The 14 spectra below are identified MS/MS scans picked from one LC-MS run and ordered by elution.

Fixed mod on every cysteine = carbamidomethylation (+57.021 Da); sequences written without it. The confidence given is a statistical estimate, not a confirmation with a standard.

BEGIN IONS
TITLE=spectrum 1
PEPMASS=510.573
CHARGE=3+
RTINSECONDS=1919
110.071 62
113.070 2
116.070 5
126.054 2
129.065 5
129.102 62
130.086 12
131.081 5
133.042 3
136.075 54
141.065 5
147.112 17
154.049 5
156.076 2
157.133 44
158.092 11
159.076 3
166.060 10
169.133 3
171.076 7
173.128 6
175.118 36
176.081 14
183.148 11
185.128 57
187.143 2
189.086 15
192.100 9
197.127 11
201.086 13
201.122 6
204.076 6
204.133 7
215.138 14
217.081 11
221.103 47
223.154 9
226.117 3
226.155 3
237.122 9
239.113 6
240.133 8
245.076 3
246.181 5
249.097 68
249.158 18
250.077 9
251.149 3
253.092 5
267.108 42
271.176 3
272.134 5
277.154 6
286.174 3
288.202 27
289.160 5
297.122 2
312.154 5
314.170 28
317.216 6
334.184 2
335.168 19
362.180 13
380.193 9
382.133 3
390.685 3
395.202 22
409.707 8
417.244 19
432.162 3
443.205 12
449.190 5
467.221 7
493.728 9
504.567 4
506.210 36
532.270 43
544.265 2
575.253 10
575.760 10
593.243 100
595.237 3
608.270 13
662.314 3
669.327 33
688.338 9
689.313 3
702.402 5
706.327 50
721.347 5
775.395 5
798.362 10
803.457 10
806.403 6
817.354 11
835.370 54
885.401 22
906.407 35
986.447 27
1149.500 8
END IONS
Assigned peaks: y1 at 175.118 | y2 at 288.202 | y3 at 417.244 | y4 at 532.270 | y5 at 669.327 | y5++ at 335.168 | y6 at 798.362 | y7 at 885.401 | y7++ at 443.205 | y8 at 986.447 | y8++ at 493.728 | y9 at 1149.500 | y9++ at 575.253 | y11+++ at 467.221 | b2 at 267.108 | b3 at 380.193 | y1-NH3 at 158.092 | y2-NH3 at 271.176 | y6-H2O++ at 390.685 | b2-H2O at 249.097 | b3-H2O at 362.180 | a2 at 239.113 | prec-NH3+++ at 504.567 | internal EHD at 382.133 | imm H at 110.071 | imm Y at 136.075
Sequence: EHIYTSEHDELR via the M+1 peak
ID confidence: 0.99
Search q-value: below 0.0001 | Protein match: AtuD (MEDL_7309, A0A8S3Q7W6) | Location: 36-47 | Taxon: Mytilus edulis

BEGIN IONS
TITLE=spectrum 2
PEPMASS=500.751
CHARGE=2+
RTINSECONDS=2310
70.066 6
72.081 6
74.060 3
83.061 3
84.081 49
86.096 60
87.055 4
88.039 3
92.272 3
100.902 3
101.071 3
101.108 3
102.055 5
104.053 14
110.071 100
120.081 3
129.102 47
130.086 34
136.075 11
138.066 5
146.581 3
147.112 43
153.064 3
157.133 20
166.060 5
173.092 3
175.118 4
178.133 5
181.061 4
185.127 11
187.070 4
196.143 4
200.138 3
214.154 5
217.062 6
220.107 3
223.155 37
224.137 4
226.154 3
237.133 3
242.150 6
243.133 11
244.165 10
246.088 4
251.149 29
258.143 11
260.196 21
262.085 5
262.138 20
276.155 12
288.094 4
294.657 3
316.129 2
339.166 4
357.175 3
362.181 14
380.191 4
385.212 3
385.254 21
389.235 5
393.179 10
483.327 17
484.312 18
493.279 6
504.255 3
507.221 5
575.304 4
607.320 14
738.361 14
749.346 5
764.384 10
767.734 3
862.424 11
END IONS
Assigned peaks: y1 at 147.112 | y2 at 262.138 | y3 at 393.179 | y4 at 507.221 | y6 at 749.346 | y7 at 862.424 | b2 at 251.149 | b3 at 380.191 | b4 at 493.279 | b5 at 607.320 | b6 at 738.361 | y1-H2O at 129.102 | y1-NH3 at 130.086 | b3-H2O at 362.181 | a2 at 223.155 | internal LE at 243.133 | internal NM at 246.088 | internal EIN-H2O at 339.166 | internal EIN at 357.175 | imm K-NH3 at 84.081 | imm L/I at 86.096 | imm N at 87.055 | imm D at 88.039 | imm K at 101.108 | imm E at 102.055 | imm M at 104.053 | imm H at 110.071
Sequence: HLEINMDK via the M+1 peak
ID confidence: 0.99
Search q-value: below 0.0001

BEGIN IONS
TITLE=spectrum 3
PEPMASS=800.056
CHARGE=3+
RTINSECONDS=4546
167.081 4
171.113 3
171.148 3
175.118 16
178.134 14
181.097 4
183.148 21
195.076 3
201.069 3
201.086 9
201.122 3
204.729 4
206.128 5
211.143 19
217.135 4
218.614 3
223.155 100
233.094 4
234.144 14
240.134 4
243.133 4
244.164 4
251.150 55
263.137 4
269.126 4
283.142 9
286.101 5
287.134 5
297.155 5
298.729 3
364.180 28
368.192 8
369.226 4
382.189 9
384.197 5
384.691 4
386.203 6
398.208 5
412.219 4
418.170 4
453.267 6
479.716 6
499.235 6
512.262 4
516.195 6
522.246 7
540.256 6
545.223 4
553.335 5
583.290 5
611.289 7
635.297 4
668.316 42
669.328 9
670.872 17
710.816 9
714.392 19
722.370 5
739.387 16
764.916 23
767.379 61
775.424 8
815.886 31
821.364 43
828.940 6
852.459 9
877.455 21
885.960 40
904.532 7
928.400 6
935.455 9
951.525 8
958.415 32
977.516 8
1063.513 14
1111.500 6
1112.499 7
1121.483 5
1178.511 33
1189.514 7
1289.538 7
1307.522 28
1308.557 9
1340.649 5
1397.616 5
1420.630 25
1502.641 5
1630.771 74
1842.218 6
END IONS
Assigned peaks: y2 at 234.144 | y6 at 635.297 | y8 at 821.364 | y9 at 958.415 | y9++ at 479.716 | y10 at 1121.483 | y11 at 1178.511 | y13 at 1420.630 | y13++ at 710.816 | y15 at 1630.771 | y15++ at 815.886 | b2 at 251.150 | b3 at 382.189 | b5 at 540.256 | b6 at 611.289 | b7 at 668.316 | b8 at 767.379 | b8++ at 384.197 | b10 at 977.516 | y12-H2O at 1289.538 | b3-H2O at 364.180 | b5-H2O at 522.246 | a2 at 223.155 | a5 at 512.262 | a8 at 739.387 | internal PI-CO at 183.148 | internal PI at 211.143 | internal IE at 243.133 | internal QSA-H2O at 269.126 | internal QSA at 287.134 | internal PIIE at 453.267
Sequence: HIMSAAGVPIIEGYHGEDQSASK via the M+1 peak
ID confidence: 0.99
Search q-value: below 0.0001 | Protein match: E6.4.1.4A (MEDL_48741, A0A8S3TR18) | Location: 141-163 | Taxon: Mytilus edulis

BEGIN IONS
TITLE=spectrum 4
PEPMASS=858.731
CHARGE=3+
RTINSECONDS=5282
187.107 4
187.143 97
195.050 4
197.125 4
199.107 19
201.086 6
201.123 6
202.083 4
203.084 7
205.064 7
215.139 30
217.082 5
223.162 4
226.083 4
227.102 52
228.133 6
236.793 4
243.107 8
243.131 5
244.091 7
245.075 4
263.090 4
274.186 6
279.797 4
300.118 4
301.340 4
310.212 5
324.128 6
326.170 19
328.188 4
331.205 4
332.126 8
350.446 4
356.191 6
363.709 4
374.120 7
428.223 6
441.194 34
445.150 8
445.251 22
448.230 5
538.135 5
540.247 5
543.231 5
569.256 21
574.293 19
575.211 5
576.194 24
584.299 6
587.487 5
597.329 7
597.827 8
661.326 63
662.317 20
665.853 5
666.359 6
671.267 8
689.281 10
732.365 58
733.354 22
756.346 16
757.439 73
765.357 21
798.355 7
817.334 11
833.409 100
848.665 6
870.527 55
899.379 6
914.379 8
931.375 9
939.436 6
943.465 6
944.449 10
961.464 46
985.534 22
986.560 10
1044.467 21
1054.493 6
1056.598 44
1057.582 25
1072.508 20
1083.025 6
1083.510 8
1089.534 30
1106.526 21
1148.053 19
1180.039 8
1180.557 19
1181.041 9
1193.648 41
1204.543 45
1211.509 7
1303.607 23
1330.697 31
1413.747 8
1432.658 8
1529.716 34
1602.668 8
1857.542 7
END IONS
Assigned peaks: y2 at 274.186 | y3 at 331.205 | y4 at 445.251 | y5 at 574.293 | y6 at 661.326 | y7 at 732.365 | y8 at 833.409 | y9 at 961.464 | y10 at 1089.534 | y11 at 1204.543 | y12 at 1303.607 | y13 at 1432.658 | y14 at 1529.716 | y14++ at 765.357 | b2 at 203.084 | b3 at 332.126 | b5 at 576.194 | b6 at 689.281 | b7 at 817.334 | b8 at 931.375 | b9 at 1044.467 | y4-NH3 at 428.223 | y9-H2O at 943.465 | y9-NH3 at 944.449 | y10-NH3 at 1072.508 | y14-H2O++ at 756.346 | b6-H2O at 671.267 | internal PEV at 326.170 | internal IQN at 356.191 | internal EED at 374.120 | internal PEVD at 441.194 | internal PEVDQ at 569.256
Sequence: MAEEDIQNLPEVDQQTASENGVR via the M+1 peak
ID confidence: 0.99
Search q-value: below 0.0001 | Protein match: Translocating chain-associated membrane protein (MEDL_31102, A0A8S3SD12) | Location: 345-367 | Taxon: Mytilus edulis

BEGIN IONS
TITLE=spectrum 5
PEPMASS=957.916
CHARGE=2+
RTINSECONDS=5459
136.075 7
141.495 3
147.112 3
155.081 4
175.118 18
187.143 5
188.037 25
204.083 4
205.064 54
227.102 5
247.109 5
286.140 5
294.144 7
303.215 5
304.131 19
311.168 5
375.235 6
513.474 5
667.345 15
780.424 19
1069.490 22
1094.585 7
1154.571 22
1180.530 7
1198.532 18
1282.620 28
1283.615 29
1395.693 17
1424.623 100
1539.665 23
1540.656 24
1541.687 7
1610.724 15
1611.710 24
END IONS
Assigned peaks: y1 at 175.118 | y3 at 375.235 | y5 at 667.345 | y6 at 780.424 | y8 at 1069.490 | y9 at 1198.532 | y11 at 1424.623 | y12 at 1539.665 | y13 at 1610.724 | b2 at 205.064 | b3 at 304.131 | y9-H2O at 1180.530 | b4-CH4SO at 311.168 | internal PE at 227.102 | internal M(ox)V at 247.109 | internal VAD at 286.140 | imm Y at 136.075 | y12 isotope at 1540.656
Sequence: GM(ox)VADPEECELYELSR via the M+1 peak
ID confidence: 0.99
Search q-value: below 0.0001 | Protein match: POR (MEDL_17426, A0A8S3RCN0) | Location: 115-130 | Taxon: Mytilus edulis

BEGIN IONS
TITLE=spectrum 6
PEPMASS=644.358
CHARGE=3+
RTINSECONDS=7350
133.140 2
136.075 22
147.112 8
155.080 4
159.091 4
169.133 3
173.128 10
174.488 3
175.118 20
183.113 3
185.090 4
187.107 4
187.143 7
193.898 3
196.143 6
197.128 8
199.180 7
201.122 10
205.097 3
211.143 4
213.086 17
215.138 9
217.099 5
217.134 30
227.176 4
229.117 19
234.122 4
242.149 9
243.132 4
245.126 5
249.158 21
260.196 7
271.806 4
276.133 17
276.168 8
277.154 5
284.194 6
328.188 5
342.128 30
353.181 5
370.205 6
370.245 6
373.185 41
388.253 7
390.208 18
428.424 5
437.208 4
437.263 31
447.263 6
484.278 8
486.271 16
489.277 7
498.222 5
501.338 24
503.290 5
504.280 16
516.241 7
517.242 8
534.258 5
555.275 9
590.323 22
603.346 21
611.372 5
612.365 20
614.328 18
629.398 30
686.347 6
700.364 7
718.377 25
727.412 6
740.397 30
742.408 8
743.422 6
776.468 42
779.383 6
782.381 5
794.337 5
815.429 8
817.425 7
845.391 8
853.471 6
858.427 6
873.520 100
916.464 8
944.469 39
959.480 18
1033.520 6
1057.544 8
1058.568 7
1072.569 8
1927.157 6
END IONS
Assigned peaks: y1 at 147.112 | y2 at 260.196 | y3 at 388.253 | y4 at 501.338 | y5 at 629.398 | y6 at 776.468 | y7 at 873.520 | y7++ at 437.263 | b2 at 276.168 | b4 at 504.280 | b5 at 603.346 | b7 at 815.429 | b8 at 944.469 | b9 at 1057.544 | y3-H2O at 370.245 | y5-NH3 at 612.365 | b4-H2O at 486.271 | internal VEV at 328.188 | internal PDE at 342.128 | internal QLQ at 370.205 | internal PFQ at 373.185 | internal PFQLQ at 614.328 | internal PFQLQI at 727.412
Sequence: FKVEVPDELPFQLQIK via the M+1 peak
ID confidence: 0.98
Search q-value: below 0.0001

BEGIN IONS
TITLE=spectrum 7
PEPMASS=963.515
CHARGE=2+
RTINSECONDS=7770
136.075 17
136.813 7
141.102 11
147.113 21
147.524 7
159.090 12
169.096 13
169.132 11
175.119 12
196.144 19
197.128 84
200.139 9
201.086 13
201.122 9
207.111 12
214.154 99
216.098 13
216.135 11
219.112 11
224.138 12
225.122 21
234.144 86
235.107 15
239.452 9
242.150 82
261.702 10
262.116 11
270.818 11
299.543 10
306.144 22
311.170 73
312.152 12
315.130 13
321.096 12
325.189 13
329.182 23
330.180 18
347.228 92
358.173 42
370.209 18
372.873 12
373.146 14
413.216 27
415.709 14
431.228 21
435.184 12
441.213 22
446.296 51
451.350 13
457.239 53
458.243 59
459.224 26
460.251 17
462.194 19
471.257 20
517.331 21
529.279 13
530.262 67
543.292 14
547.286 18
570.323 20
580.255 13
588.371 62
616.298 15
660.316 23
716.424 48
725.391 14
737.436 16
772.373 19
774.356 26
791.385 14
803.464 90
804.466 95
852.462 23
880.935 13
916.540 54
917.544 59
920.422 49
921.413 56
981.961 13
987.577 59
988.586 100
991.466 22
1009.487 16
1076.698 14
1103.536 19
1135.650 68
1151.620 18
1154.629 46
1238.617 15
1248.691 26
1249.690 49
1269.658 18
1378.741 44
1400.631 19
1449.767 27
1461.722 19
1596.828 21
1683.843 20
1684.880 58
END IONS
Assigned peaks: y1 at 147.113 | y2 at 234.144 | y3 at 347.228 | y4 at 446.296 | y5 at 517.331 | y6 at 588.371 | y8 at 716.424 | y9 at 803.464 | y10 at 916.540 | y11 at 987.577 | y13 at 1248.691 | b2 at 242.150 | b3 at 329.182 | b5 at 547.286 | y2-H2O at 216.135 | b2-H2O at 224.138 | b2-NH3 at 225.122 | b3-H2O at 311.170 | b3-NH3 at 312.152 | b4-H2O at 458.243 | b4-NH3 at 459.224 | b5-H2O at 529.279 | b5-NH3 at 530.262 | b8-NH3 at 920.422 | b10-H2O at 1103.536 | a2 at 214.154 | internal AE at 201.086 | internal LS at 201.122 | internal SF-CO at 207.111 | internal SGA at 216.098 | internal FA at 219.112 | internal SF at 235.107 | internal NF at 262.116 | internal SFA at 306.144 | internal AEN at 315.130 | internal SFAE at 435.184 | internal FAEN at 462.194 | y9 isotope at 804.466 | y10 isotope at 917.544 | y11 isotope at 988.586 | y13 isotope at 1249.690
Sequence: QLSFAENFALSGAAAVISK via the M+2 peak
ID confidence: 0.95
Runners-up: QLSFAEN(deam)FALSGAAAVISK via the M+1 peak (0.05)
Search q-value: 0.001 | Protein match: ADP/ATP translocase (MEDL_43957, A0A8S3TBB4) | Location: 28-46 | Taxon: Mytilus edulis

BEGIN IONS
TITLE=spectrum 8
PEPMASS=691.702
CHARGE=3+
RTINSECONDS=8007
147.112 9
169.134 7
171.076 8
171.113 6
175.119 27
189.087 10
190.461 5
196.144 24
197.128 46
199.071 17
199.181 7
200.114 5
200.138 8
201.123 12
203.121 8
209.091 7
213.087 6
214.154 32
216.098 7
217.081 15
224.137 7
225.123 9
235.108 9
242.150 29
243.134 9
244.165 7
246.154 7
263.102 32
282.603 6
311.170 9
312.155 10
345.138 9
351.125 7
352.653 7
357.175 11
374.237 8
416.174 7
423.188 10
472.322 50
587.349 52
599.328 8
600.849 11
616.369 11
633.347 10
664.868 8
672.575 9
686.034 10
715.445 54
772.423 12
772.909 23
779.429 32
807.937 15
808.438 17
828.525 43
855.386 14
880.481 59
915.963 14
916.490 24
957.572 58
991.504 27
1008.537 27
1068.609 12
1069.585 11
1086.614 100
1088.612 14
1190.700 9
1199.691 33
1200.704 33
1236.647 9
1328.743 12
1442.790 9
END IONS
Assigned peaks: y1 at 175.119 | y2 at 246.154 | y4 at 472.322 | y5 at 587.349 | y6 at 715.445 | y7 at 828.525 | y8 at 957.572 | y9 at 1086.614 | y10 at 1199.691 | y11 at 1328.743 | y11++ at 664.868 | y12 at 1442.790 | y13++ at 772.423 | y14++ at 807.937 | y16++ at 915.963 | b2 at 242.150 | y9-H2O at 1068.609 | y9-NH3 at 1069.585 | b2-H2O at 224.137 | b2-NH3 at 225.123 | b3-H2O at 311.170 | b3-NH3 at 312.155 | b8-H2O at 855.386 | a2 at 214.154 | internal SE-CO at 189.087 | internal SE-H2O at 199.071 | internal LS at 201.123 | internal TN at 216.098 | internal SE at 217.081 | internal EI at 243.134 | internal TNE at 345.138 | internal NEI at 357.175 | internal EATN at 416.174 | y14++ isotope at 808.438 | y10 isotope at 1200.704
Sequence: QLSEATNEIEELKDLLAR via the M+1 peak
ID confidence: 0.99
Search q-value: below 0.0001 | Protein match: Formin-like protein 1,Formin-like protein 2,Formin-like protein,Formin-like protein 3 (MEDL_46548, A0A8S3TRM0) | Location: 501-518 | Taxon: Mytilus edulis

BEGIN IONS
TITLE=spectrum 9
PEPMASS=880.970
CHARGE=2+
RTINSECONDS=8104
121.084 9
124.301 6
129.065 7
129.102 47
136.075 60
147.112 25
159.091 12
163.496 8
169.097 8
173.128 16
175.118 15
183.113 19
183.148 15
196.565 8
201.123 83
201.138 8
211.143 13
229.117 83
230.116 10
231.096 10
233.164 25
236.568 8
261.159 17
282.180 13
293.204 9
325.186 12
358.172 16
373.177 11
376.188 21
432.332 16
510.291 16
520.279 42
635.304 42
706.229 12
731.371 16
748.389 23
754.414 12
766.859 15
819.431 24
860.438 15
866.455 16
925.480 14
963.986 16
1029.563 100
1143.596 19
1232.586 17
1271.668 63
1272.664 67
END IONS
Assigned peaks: y1 at 147.112 | y4 at 520.279 | y5 at 635.304 | y6 at 748.389 | y7 at 819.431 | y9 at 1029.563 | y10 at 1143.596 | y12 at 1271.668 | b2 at 229.117 | b3 at 376.188 | b7 at 731.371 | y1-H2O at 129.102 | b3-H2O at 358.172 | a2 at 201.123 | internal GA at 129.065 | internal PL-CO at 183.148 | internal PL at 211.143 | internal FI-CO at 233.164 | internal FI at 261.159 | internal PLA at 282.180 | internal NPL at 325.186 | internal PLAID at 510.291 | y12 isotope at 1272.664
Sequence: EVFIGANPLAIDLMEK via the M+1 peak
ID confidence: 0.99
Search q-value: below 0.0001 | Protein match: mitogen-activated protein kinase (MEDL_46140, A0A8S3TJ04) | Location: 273-288 | Taxon: Mytilus edulis

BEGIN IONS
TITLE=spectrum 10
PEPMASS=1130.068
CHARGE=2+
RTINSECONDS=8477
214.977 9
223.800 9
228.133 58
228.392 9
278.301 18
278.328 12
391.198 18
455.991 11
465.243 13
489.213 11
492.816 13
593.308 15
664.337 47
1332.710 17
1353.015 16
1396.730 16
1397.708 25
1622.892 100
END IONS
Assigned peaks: y4 at 465.243 | y5 at 593.308 | y6 at 664.337 | y13 at 1396.730 | b2 at 228.133 | b3 at 391.198
Sequence: INYLGDWGTQYGLLAQGFNK via the M+1 peak
ID confidence: 0.90
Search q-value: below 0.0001 | Protein match: Probable arginine--tRNA ligase, mitochondrial (MEDL_28248, A0A8S3S861) | Location: 178-197 | Taxon: Mytilus edulis

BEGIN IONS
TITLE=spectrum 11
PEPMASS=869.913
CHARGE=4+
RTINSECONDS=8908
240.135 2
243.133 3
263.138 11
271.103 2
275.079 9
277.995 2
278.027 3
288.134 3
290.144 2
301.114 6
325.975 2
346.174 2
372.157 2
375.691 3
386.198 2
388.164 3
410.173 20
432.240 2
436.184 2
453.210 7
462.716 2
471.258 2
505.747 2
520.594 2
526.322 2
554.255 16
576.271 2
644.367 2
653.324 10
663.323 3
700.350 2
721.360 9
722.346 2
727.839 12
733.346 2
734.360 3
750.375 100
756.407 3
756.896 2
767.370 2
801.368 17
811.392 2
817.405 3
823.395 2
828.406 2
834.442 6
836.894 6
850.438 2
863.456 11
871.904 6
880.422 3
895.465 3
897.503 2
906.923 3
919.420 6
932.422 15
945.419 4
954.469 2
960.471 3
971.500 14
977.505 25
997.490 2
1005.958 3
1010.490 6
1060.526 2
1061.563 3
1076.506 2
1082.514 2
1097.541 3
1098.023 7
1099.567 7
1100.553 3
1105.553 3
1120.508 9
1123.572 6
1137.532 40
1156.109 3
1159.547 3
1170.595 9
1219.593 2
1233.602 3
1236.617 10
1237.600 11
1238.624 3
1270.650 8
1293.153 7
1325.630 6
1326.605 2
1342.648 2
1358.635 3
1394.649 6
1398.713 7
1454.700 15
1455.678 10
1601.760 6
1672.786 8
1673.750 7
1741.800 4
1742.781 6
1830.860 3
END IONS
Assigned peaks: y2 at 290.144 | y3 at 453.210 | y4 at 554.255 | y5 at 653.324 | y6 at 750.375 | y6++ at 375.691 | y7 at 863.456 | y7++ at 432.240 | y8 at 977.505 | y9 at 1137.532 | y13++ at 733.346 | y15 at 1741.800 | y27++++ at 767.370 | b2 at 263.138 | b3 at 410.173 | b7 at 880.422 | b16++ at 932.422 | b17++ at 1005.958 | b20++ at 1120.508 | y3-NH3 at 436.184 | y8-NH3 at 960.471 | b3-CH4SO at 346.174 | b14-H2O at 1601.760 | internal CN at 275.079 | internal CNL at 388.164 | internal PPLY at 471.258
Sequence: YVM(ox)PPLYSSLHDISDEFASAVCNLPVTYDR via the M+1 peak
ID confidence: 0.99
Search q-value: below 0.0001 | Protein match: Uncharacterized protein (MEDL_18151, A0A8S3R3D8) | Location: 154-183 | Taxon: Mytilus edulis

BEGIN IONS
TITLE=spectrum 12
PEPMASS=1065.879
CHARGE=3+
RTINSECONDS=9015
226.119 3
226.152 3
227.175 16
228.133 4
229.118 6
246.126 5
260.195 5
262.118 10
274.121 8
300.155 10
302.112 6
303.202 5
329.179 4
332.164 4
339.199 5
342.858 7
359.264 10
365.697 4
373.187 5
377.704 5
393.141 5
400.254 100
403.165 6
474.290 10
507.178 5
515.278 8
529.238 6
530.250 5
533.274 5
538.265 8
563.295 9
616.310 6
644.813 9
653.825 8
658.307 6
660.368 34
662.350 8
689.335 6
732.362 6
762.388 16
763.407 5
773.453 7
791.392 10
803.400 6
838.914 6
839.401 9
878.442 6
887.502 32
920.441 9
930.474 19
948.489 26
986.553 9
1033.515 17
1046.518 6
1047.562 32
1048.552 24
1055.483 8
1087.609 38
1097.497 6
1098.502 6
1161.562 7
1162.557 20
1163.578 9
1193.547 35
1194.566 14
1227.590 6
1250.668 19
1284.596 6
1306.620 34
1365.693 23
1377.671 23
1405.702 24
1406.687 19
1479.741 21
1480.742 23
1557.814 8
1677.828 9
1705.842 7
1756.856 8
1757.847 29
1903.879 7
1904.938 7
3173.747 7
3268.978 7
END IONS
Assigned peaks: y3 at 303.202 | y4 at 400.254 | y5 at 515.278 | y6 at 662.350 | y7 at 791.392 | y8 at 920.441 | y9 at 1033.515 | y10 at 1193.547 | y12 at 1405.702 | b5 at 563.295 | b7 at 762.388 | b9 at 948.489 | b10 at 1047.562 | b13++ at 653.825 | b14 at 1377.671 | b14++ at 689.335 | b16++ at 803.400 | b17++ at 838.914 | b7-NH3++ at 373.187 | b9-H2O at 930.474 | b13-H2O++ at 644.813 | internal PQ at 226.119 | internal LD at 229.118 | internal IC-CO at 246.126 | internal IC at 274.121 | internal ALD at 300.155 | internal SGAL at 329.179 | internal PQL at 339.199 | internal CLE at 403.165
Sequence: HSPQLAQSVVDSGALDALVICLEEFDPGVK via the M+1 peak
ID confidence: 0.99
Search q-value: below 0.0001 | Protein match: Sperm-associated antigen 6 (MEDL_45220, A0A8S3TQ98) | Location: 113-142 | Taxon: Mytilus edulis

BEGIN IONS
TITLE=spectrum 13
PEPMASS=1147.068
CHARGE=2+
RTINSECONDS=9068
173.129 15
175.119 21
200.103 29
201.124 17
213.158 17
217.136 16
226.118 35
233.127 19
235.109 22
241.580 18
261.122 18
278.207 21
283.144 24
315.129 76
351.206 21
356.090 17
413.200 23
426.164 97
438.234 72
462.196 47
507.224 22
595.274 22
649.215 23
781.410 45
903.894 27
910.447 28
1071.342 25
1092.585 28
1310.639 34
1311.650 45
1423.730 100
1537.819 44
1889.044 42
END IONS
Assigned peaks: y3 at 351.206 | y4 at 438.234 | y7 at 781.410 | y12 at 1310.639 | y13 at 1423.730 | b2 at 200.103 | b3 at 315.129 | b4 at 462.196 | internal DFY at 426.164 | y12 isotope at 1311.650
Sequence: AQDFYMILDDVSITELSFGK via the M+1 peak
ID confidence: 0.90
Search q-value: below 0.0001 | Protein match: PHB2 (MEDL_23661, A0A8S3RSP0) | Location: 169-188 | Taxon: Mytilus edulis

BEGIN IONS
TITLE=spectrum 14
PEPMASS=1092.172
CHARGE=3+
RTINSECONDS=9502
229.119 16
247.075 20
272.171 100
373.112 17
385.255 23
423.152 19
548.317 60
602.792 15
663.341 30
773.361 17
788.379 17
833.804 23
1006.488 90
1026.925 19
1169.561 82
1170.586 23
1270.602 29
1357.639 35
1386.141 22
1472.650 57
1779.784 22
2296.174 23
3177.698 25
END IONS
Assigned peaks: y2 at 272.171 | y3 at 385.255 | y4 at 548.317 | y5 at 663.341 | y8 at 1006.488 | y9 at 1169.561 | y10 at 1270.602 | y11 at 1357.639 | y12 at 1472.650 | y15 at 1779.784 | internal ID at 229.119 | internal DM at 247.075 | internal SGYD at 423.152
Sequence: SLIDMYSDVLDELSGYDSTYNTQDYLPR via the M+1 peak
ID confidence: 0.90
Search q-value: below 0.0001 | Protein match: Dynamin-like GTPase OPA1, mitochondrial (MEDL_40727, A0A8S3TBF0) | Location: 15-42 | Taxon: Mytilus edulis

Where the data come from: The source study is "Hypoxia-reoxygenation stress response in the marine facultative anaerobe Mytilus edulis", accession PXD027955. The biological material was derived from Mytilus edulis. The sample: material: digestive gland mitochondria; extract: phosphoprotein enrichment; treatment: hypoxia-reoxygenation (10 min anoxia, 15 min reoxygenation). The proteins underwent trypsin digestion. Measured on Q Exactive.